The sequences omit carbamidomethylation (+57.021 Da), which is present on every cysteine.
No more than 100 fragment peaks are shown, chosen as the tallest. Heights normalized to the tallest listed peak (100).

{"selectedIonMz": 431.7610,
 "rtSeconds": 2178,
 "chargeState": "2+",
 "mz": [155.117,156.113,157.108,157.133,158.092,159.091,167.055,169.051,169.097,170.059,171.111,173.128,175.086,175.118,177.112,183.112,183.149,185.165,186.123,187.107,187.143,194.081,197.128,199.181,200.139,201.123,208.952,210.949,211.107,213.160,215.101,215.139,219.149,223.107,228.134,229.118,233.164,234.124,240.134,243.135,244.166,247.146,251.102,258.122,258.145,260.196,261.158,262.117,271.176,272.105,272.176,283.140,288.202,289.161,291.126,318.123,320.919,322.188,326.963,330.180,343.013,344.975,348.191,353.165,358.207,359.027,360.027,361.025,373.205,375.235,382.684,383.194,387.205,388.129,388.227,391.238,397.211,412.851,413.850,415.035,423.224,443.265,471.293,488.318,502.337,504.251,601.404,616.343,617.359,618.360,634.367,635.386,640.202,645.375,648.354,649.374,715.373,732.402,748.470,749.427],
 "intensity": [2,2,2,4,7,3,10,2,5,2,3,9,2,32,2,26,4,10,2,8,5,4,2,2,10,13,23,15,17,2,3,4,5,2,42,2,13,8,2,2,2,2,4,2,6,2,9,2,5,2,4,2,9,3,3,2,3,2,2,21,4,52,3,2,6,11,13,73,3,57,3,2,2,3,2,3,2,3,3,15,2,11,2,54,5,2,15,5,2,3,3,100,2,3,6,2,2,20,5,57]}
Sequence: LNFLSLR, 99%
Modified residues: none
Monoisotopic mass: 861.5072 Da
Bonds covered: 6 of 6
Order not fixed by the main ion series: none
Fragment annotation: 175.118 -> y1 | 288.202 -> y2 | 375.235 -> y3 | 488.318 -> y4 | 635.386 -> y5 | 749.427 -> y6 | 228.134 -> b2 | 157.108 -> y1-H2O | 158.092 -> y1-NH3 | 271.176 -> y2-NH3 | 358.207 -> y3-NH3 | 471.293 -> y4-NH3 | 618.360 -> y5-NH3 | 732.402 -> y6-NH3 | 211.107 -> b2-NH3 | 200.139 -> a2 | 173.128 -> int(LS-CO) | 183.112 -> int(LS-H2O) | 201.123 -> int(LS) | 233.164 -> int(FL-CO) | 234.124 -> int(NF-CO) | 261.158 -> int(FL) | 262.117 -> int(NF) | 330.180 -> int(FLS-H2O) | 348.191 -> int(FLS)

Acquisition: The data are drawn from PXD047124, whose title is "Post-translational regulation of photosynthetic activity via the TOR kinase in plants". The origin of the sample is Nicotiana benthamiana. Conditions of this sample: material: leaf; treatment: biotin labelling; time: 2 h; extract: streptavidin enrichment of biotinylated proteins. The proteins had been digested by trypsin. Spectra were acquired by HCD fragmentation; the instrument was Q Exactive.